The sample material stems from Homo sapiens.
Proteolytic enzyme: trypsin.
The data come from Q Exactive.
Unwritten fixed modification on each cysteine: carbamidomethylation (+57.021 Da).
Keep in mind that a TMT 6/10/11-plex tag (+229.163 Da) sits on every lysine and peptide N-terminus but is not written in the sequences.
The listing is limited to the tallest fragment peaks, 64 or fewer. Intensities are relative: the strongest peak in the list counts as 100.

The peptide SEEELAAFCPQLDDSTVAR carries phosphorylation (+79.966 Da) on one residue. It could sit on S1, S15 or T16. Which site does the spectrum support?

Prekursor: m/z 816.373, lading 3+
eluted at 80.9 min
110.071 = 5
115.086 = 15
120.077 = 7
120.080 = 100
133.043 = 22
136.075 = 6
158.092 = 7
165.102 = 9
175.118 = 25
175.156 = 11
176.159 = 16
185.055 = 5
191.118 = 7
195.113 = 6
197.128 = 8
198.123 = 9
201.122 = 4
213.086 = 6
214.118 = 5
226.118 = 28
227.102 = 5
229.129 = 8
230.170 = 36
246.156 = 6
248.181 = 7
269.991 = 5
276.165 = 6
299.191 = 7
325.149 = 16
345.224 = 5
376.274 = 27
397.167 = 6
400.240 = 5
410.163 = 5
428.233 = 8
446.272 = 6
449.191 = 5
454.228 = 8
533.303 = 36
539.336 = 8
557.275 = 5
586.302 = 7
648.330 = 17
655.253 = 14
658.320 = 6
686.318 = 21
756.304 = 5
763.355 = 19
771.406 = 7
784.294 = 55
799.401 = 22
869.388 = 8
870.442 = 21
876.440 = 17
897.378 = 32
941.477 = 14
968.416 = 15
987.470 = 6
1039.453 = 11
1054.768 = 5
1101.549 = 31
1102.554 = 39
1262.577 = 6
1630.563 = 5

S1 is the modified position, so the peptide reads S[Phospho]EEELAAFCPQLDDSTVAR. Agreement with y5 at 533.303, b4 at 784.294 and b5 at 897.378 is found for S1 but not for S15. y5 at 533.303, b4 at 784.294 and b5 at 897.378 can be explained by S1 but not by T16.

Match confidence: near certain
Identified fragments: {"120.080": "F immonium", "133.043": "C(cam) immonium", "158.092": "y1-NH3", "175.118": "y1", "198.123": "PQ-CO internal", "201.122": "TV internal", "226.118": "PQ internal", "229.129": "y2-NH3", "230.170": "cleaved tag", "246.156": "y2", "345.224": "y3", "397.167": "b1", "428.233": "b2-H3PO4", "446.272": "y4", "454.228": "PQLD internal", "533.303": "y5", "557.275": "b3-H3PO4", "648.330": "y6", "655.253": "b3", "686.318": "b4-H3PO4", "756.304": "a4", "763.355": "y7", "784.294": "b4", "799.401": "b5-H3PO4", "869.388": "a5", "870.442": "b6-H3PO4", "876.440": "y8", "897.378": "b5", "941.477": "b7-H3PO4", "968.416": "b6", "987.470": "y9-NH3", "1039.453": "b7", "1101.549": "y10", "1102.554": "y10 13C"}